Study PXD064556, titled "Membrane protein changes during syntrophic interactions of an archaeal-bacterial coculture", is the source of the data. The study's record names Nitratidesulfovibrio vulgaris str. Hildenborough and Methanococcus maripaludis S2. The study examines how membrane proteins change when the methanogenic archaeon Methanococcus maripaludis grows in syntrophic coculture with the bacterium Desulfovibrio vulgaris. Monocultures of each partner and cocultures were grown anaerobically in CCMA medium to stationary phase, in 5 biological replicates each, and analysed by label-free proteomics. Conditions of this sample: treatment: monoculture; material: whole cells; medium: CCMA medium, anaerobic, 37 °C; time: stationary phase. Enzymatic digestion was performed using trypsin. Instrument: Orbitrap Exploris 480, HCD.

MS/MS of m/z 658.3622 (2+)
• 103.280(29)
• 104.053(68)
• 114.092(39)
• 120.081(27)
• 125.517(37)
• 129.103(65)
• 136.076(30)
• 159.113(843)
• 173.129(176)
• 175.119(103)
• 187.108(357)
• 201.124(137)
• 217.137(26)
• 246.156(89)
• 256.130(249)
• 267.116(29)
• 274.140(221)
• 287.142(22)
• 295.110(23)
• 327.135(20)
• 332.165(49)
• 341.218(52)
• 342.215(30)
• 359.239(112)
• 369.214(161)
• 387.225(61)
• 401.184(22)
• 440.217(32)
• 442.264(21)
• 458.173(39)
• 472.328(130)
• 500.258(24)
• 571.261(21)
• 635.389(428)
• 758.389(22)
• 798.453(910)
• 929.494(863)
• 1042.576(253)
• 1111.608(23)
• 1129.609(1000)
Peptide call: SVSLMYYLIAR
Conf.: 99%
Alternatives: n/a
Mods: none; Theoretical neutral mass: 1314.7006 Da; Matched intensity: 95%; Protein match: Small ribosomal subunit protein uS2 (rps2, Q6LZG2); Location: 164-174; Observed mass: 1314.710 Da; Residues whose order the peaks leave open: S1-V2
Peak labels: imm M = 104.053 | imm Y = 136.076 | a2 = 159.113 | internal SL-CO = 173.129 | y1 = 175.119 | b2 = 187.108 | internal SL = 201.124 | y2 = 246.156 | b3-H2O = 256.130 | internal MY-CO = 267.116 | b3 = 274.140 | internal MY = 295.110 | internal YY = 327.135 | internal SLM = 332.165 | y3-NH3 = 342.215 | y3 = 359.239 | b4-H2O = 369.214 | b4 = 387.225 | internal YYL = 440.217 | internal MYY = 458.173 | y4 = 472.328 | b5-H2O = 500.258 | internal LMYY = 571.261 | y5 = 635.389 | y6 = 798.453 | y7 = 929.494 | y8 = 1042.576 | y9-H2O = 1111.608 | y9 = 1129.609